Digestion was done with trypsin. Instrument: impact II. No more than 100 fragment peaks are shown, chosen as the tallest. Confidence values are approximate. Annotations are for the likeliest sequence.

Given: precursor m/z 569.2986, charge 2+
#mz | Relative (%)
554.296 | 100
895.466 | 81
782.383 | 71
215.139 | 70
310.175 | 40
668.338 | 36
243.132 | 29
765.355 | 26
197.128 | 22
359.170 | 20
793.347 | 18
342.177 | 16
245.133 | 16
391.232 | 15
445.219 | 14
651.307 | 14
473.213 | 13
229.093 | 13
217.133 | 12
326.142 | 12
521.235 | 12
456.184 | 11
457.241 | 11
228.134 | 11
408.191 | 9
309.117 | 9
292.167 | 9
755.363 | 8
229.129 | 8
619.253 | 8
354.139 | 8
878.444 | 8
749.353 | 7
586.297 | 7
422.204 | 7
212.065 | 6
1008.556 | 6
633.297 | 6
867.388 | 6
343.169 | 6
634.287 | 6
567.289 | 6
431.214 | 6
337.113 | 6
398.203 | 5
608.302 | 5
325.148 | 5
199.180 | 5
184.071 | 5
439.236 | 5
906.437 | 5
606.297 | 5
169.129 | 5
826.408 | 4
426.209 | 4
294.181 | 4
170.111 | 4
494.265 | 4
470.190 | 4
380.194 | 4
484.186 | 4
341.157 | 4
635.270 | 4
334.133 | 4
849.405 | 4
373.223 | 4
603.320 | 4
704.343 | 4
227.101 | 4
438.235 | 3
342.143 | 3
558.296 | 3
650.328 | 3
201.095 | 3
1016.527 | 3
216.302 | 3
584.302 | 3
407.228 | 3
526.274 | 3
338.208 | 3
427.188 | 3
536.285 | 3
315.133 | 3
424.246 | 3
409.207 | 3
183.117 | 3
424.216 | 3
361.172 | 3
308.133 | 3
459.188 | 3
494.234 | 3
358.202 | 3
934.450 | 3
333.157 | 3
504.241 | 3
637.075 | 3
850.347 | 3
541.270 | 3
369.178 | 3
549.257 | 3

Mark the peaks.
554.296: y4; 895.466: y7; 782.383: y6; 215.139: a2; 310.175: y2; 668.338: y5; 243.132: b2; 765.355: y6-NH3; 359.170: int(NPF); 342.177: int(INN); 651.307: y5-NH3; 473.213: int(NNPF); 229.093: int(NN); 326.142: int(NNP); 457.241: y3; 228.134: int(IN); 408.191: int(PFY); 292.167: y2-H2O; 878.444: y7-NH3; 1008.556: y8; 439.236: y3-H2O; 584.302: b5; 338.208: b3-H2O; 536.285: y4-H2O

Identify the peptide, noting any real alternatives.
EIINNPFYK
Confidence: 0.99